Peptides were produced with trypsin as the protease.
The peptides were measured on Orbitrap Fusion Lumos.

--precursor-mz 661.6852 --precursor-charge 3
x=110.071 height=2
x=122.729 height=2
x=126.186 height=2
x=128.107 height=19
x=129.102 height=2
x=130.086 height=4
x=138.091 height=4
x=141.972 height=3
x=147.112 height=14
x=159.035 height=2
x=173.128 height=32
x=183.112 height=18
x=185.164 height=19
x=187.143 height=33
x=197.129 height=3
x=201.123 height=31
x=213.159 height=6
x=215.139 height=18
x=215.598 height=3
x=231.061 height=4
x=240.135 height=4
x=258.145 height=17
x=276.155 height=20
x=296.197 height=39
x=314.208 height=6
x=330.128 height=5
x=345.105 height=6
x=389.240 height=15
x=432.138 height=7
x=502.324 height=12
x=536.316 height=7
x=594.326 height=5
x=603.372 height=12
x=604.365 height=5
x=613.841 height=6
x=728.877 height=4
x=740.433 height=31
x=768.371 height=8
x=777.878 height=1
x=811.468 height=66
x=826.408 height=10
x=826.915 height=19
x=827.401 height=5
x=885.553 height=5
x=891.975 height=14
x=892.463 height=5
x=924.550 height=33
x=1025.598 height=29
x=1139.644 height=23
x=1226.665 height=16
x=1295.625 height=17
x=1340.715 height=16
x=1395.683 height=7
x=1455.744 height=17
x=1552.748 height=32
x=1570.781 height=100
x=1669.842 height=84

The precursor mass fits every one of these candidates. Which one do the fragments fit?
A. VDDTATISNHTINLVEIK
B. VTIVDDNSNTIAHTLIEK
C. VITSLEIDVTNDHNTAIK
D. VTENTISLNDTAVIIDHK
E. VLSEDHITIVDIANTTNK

The answer is VTIVDDNSNTIAHTLIEK, option B. Per candidate, the matched b and y ions number 3 for A, 19 for B, 5 for C, 3 for D and 2 for E.

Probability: 99%
Assignments: {"1570.781": "y14", "1669.842": "y15", "811.468": "y7", "296.197": "b3-H2O", "187.143": "int(TI-CO)", "924.550": "y8", "1552.748": "y14-H2O", "173.128": "a2", "740.433": "y6", "201.123": "b2", "1025.598": "y9", "1139.644": "y10", "276.155": "y2", "185.164": "int(IV-CO)", "826.915": "y15-NH3 2+", "183.112": "b2-H2O", "215.139": "int(TI)", "1455.744": "y13", "258.145": "y2-H2O", "1340.715": "y12", "1226.665": "y11", "389.240": "y3", "147.112": "y1", "891.975": "y16 2+", "603.372": "y5", "502.324": "y4", "432.138": "int(DDNS)", "213.159": "int(IV)", "613.841": "y11 2+", "345.105": "int(DDN)", "314.208": "b3", "330.128": "int(VDD)", "130.086": "y1-NH3", "231.061": "int(DD)", "197.129": "int(TI-H2O)", "129.102": "y1-H2O", "110.071": "H immonium"}